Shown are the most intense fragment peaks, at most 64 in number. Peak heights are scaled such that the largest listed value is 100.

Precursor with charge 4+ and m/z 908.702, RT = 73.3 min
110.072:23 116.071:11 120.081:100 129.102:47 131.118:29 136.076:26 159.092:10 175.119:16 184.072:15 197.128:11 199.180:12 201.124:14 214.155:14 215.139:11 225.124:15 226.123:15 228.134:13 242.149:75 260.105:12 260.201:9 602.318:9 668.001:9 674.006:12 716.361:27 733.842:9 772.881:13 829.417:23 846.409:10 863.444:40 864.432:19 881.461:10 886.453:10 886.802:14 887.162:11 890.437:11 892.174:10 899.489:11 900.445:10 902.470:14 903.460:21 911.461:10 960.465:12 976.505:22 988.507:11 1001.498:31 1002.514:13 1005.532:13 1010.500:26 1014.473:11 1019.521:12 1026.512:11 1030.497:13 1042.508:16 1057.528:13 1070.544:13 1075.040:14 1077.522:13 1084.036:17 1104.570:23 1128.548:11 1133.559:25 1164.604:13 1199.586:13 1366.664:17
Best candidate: NAPLHSPPSEHYTIIFNTFVMMQLFNEINAR
Reliability: probable
Lower-ranked matches: n/a
PTMs: none; Formula: C165H247N43O46S2; Monoisotopic mass: 3630.7752 Da; Explained intensity: 54%; Bonds covered: 12 of 30; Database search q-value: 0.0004; Observed mass: 3630.779 Da
Interpreted peaks:
- 175.12: y1
- 602.32: y5
- 716.36: y6
- 863.44: y7
- 976.51: y8
- 1104.57: y9
- 1366.66: y11
- 1030.50: b10
- 772.88: b14²⁺
- 829.42: b15²⁺
- 1010.50: b18²⁺
- 674.01: b18³⁺
- 1084.04: b19²⁺
- 1133.56: b20²⁺
- 846.41: y7-NH3
- 1001.50: b18-H2O²⁺
- 1075.04: b19-H2O²⁺
- 197.13: internal-TI-H2O
- 214.16: internal-QL-CO
- 215.14: internal-TI
- 228.13: internal-IN
- 242.15: internal-QL
- 260.11: internal-MQ
- 110.07: imm H
- 120.08: imm F
- 136.08: imm Y

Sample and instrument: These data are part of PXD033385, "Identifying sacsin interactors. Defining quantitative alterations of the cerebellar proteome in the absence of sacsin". Organisms in this study: Homo sapiens and Mus musculus. Sample details: strain: C57BL/6; material: cerebellum; genotype: Sacs knockout; extract: whole tissue lysate (8 M urea); method: Orbitrap Exploris 480. Proteolytic enzyme: trypsin. Fragmentation type: HCD.